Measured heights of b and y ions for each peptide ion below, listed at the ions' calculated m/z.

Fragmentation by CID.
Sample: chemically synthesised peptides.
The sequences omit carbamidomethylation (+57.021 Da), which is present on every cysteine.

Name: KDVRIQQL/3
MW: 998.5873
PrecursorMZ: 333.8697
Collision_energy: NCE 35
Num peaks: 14
132.1019 4 y1
172.1024 1 b3++
244.1292 3 b2
250.1530 1 b4++
260.1605 2 y2
306.6950 18 b5++
329.2057 1 y5++
343.1976 1 b3
378.7400 100 y6++
434.7536 25 b7++
499.2987 1 b4
501.3031 1 y4
612.3828 1 b5
756.4727 1 y6

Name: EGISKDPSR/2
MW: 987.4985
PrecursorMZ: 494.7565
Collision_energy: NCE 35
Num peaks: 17
175.1190 5 y1
187.0713 6 b2
262.1510 1 y2
300.1554 1 b3
315.6583 2 b6++
345.1825 2 y6++
359.2037 100 y3
387.1874 11 b4
407.7007 3 b8++
430.2352 20 y8++
474.2307 6 y4
515.2824 5 b5
602.3256 5 y5
630.3093 48 b6
689.3577 16 y6
802.4418 2 y7
814.3941 3 b8

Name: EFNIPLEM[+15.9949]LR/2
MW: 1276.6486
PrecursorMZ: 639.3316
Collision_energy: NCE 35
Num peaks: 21
277.1183 2 b2
288.2030 1 y2
339.1862 1 y5++
387.7126 2 y6++
391.1612 10 b3
435.2384 1 y3
444.2546 1 y7++
501.2761 2 y8++
504.2453 19 b4
564.2810 2 y4
574.8102 2 y9++
601.2980 1 b5
677.3651 1 y5
714.3821 1 b6
774.4178 100 y6
843.4247 1 b7
887.5019 4 y7
990.4601 1 b8
1001.5448 3 y8
1103.5442 1 b9
1148.6133 1 y9

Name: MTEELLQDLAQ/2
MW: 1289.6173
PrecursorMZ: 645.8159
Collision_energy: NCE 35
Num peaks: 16
218.1135 15 y2
233.0954 1 b2
331.1976 5 y3
362.1380 4 b3
446.2245 67 y4
491.1806 12 b4
574.2831 100 y5
604.2647 59 b5
687.3672 74 y6
717.3488 82 b6
800.4512 13 y7
845.4073 81 b7
929.4938 6 y8
960.4343 7 b8
1073.5183 27 b9
1144.5554 78 b10

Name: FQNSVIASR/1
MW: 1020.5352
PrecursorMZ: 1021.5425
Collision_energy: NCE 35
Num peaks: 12
333.1881 23 y3
390.1772 65 b3
446.2722 73 y4
477.2092 49 b4
545.3406 68 y5
576.2776 67 b5
632.3726 100 y6
689.3617 37 b6
746.4155 77 y7
760.3988 13 b7
847.4308 5 b8
874.4741 14 y8

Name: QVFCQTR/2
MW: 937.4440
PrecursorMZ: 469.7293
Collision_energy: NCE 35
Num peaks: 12
175.1190 39 y1
228.1343 45 b2
276.1666 83 y2
282.6316 28 y4++
375.2027 24 b3
404.2252 100 y3
535.2333 5 b4
564.2559 73 y4
663.2919 3 b5
711.3243 54 y5
764.3396 1 b6
810.3927 3 y6

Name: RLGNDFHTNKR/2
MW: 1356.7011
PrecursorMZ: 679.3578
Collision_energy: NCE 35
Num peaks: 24
270.1924 1 b2
303.2139 1 y2
417.2568 1 y3
420.7092 1 b7++
441.2568 5 b4
459.2330 3 y7++
471.2330 1 b8++
516.2545 1 y8++
518.3045 4 y4
528.2545 2 b9++
544.7653 1 y9++
556.2838 100 b5
592.3020 13 b10++
601.3073 11 y10++
655.3634 5 y5
703.3522 1 b6
802.4318 98 y6
840.4111 3 b7
917.4588 2 y7
941.4588 2 b8
1055.5017 5 b9
1088.5232 3 y9
1183.5967 49 b10
1201.6073 3 y10

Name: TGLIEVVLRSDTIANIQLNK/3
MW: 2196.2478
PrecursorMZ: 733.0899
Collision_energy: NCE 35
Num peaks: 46
261.1557 16 y2
272.1605 22 b3
308.1949 1 y5++
365.2163 2 y6++
374.2398 15 y3
385.2445 13 b4
400.7349 4 y7++
457.2769 12 y8++
491.3082 28 b9++
502.2984 34 y4
514.2871 16 b5
534.8242 7 b10++
565.3142 5 y10++
592.3377 17 b11++
613.3555 14 b6
615.3824 21 y5
642.8615 46 b12++
699.4036 31 b13++
712.4240 41 b7
734.9221 1 b14++
743.4229 21 y13++
791.9436 29 b15++
792.9570 33 y14++
800.4625 91 y7
825.5081 23 b8
842.4912 39 y15++
848.4856 54 b16++
907.0125 100 y16++
912.5149 31 b17++
913.5466 25 y8
963.5546 66 y17++
969.0569 54 b18++
981.6091 18 b9
1014.5942 20 y9
1020.0966 7 y18++
1026.0784 14 b19++
1048.6073 4 y19++
1068.6411 4 b10
1129.6212 3 y10
1183.6681 9 b11
1216.6532 13 y11
1284.7158 11 b12
1397.7998 11 b13
1468.8369 2 b14
1582.8799 1 b15
1695.9640 1 b16

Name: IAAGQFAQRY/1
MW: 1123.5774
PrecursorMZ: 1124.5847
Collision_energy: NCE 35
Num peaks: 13
338.1823 1 y2
441.2456 3 b5
466.2408 3 y3
537.2780 5 y4
588.3140 7 b6
659.3511 7 b7
684.3464 8 y5
787.4097 9 b8
812.4050 4 y6
869.4265 8 y7
940.4636 10 y8
943.5108 100 b9
1011.5007 4 y9

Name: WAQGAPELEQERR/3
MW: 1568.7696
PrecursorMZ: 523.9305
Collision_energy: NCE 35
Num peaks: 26
166.1137 3 y2++
175.1190 1 y1
258.1237 14 b2
294.6642 1 y4++
331.2201 1 y2
359.1855 1 y5++
386.1823 7 b3
415.7276 7 y6++
443.2037 2 b4
460.2627 1 y3
480.2489 1 y7++
514.2408 3 b5
528.7753 3 y8++
564.2938 8 y9++
588.3212 1 y4
592.8046 75 y10++
611.2936 1 b6
656.8339 100 y11++
692.3524 34 y12++
717.3638 1 y5
740.3362 1 b7
830.4479 1 y6
853.4203 1 b8
959.4905 1 y7
982.4629 1 b9
1239.5641 1 b11

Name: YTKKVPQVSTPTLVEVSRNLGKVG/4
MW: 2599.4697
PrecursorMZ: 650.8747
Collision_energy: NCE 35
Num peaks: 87
197.1103 1 b3++
237.1577 4 y5++
239.8147 1 b6+++
248.4889 1 y7+++
261.1577 3 b4++
265.1183 5 b2
277.4996 1 y8+++
282.5008 4 b7+++
294.1792 2 y6++
303.2027 2 y3
315.5237 1 b8+++
344.5343 1 b9+++
353.5366 2 y10+++
359.2183 2 b6++
360.2242 5 y4
372.2298 1 y7++
378.2169 2 b10+++
386.5594 2 y11+++
393.2133 3 b3
423.2476 8 b7++
424.2541 5 y12+++
444.2504 3 b12+++
457.9367 3 y13+++
465.2800 10 y9++
472.7818 18 b8++
473.3082 18 y5
481.9450 4 b13+++
490.2876 20 y14+++
514.9678 3 b14+++
516.2979 10 b9++
521.3082 7 b4
523.9702 5 y15+++
552.9808 13 y16+++
557.9821 10 b15+++
566.8217 63 b10++
579.3355 10 y11++
586.0036 5 y17+++
587.3511 12 y6
591.0049 10 b16+++
615.3481 13 b11++
620.3766 21 b5
628.6898 27 y18+++
661.0407 7 y19+++
665.8719 6 b12++
672.0493 5 b18+++
686.4014 5 y13++
694.0635 5 y20+++
710.0635 12 b19+++
717.4294 3 b6
722.4139 27 b13++
734.9277 100 y14++
736.7618 11 y21+++
743.4523 6 y7
747.7582 15 b20+++
766.7654 7 b21+++
779.4602 45 y22+++
785.4516 21 y15++
809.4637 20 b22+++
813.1428 15 y23+++
828.9676 66 y16++
830.4843 22 y8
836.4694 17 b15++
842.4865 4 b23+++
845.4880 6 b7
878.5018 36 y17++
929.5197 5 b17++
929.5527 5 y9
942.5311 4 y18++
944.5564 5 b8
991.0575 11 y19++
1007.5702 2 b18++
1031.5884 2 b9
1040.5917 3 y20++
1058.5953 5 y10
1064.5917 4 b19++
1104.6392 2 y21++
1121.1337 3 b20++
1132.6361 6 b10
1149.6444 8 b21++
1157.6637 2 y11
1168.6866 1 y22++
1219.2104 1 y23++
1263.2261 1 b23++
1270.7478 1 y12
1371.7954 1 y13
1468.8481 1 y14
1569.8959 1 y15

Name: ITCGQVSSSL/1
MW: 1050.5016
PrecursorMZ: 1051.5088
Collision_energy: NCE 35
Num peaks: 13
375.1697 1 b3
393.1980 4 y4
432.1911 1 b4
492.2664 4 y5
560.2497 22 b5
620.3250 4 y6
659.3181 100 b6
677.3464 10 y7
746.3502 36 b7
833.3822 35 b8
837.3771 50 y8
920.4142 59 b9
938.4247 9 y9

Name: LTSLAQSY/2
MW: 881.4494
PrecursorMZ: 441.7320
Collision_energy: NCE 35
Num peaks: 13
182.0812 8 y1
215.1390 49 b2
269.1132 18 y2
302.1711 5 b3
397.1718 100 y3
415.2551 64 b4
468.2089 28 y4
486.2922 12 b5
581.2930 6 y5
614.3508 11 b6
668.3250 45 y6
701.3828 7 b7
769.3727 4 y7